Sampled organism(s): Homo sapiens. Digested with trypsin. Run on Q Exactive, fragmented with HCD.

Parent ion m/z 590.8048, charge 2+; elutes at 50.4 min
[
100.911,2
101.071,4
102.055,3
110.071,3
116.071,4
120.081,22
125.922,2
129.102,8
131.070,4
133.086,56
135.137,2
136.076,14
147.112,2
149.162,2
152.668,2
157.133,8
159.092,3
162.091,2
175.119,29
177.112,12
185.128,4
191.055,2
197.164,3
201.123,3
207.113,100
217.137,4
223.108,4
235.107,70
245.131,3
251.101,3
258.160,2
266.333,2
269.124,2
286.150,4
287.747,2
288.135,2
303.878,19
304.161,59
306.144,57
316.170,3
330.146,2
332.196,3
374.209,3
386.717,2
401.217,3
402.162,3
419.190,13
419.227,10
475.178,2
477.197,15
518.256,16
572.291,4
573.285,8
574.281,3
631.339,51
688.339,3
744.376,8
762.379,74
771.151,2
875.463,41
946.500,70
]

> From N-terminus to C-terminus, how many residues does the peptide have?
10 residues long.

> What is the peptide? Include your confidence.
SFALMLVDER (0.99)

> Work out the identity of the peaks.
y1 175.119, y2 304.161, y3 419.190, y4 518.256, y5 631.339, y5(2+) 316.170, y6 762.379, y7 875.463, y8 946.500, b2 235.107, b3 306.144, b4 419.227, y2-H2O 286.150, y3-NH3 402.162, y6-H2O 744.376, b3-H2O 288.135, b4-H2O 401.217, a2 207.113, internal-AL-CO 157.133, internal-AL 185.128, internal-LM-CO 217.137, internal-LM 245.131, internal-FAL 332.196, immonium E 102.055, immonium F 120.081

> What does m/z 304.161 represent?
The annotation at m/z 304.161 is y2, which stands for the last 2 residues (ER), charge 1+.

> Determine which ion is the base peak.
Peak at m/z 207.113, assigned a2: the first 2 residues (SF), charge 1+, minus CO.

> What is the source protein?
Filamin-A-interacting protein 1 (FILIP1, Q7Z7B0), residues 245 to 254.

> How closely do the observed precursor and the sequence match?
The mass error is -0.6 ppm, as the calculated m/z is 590.8052.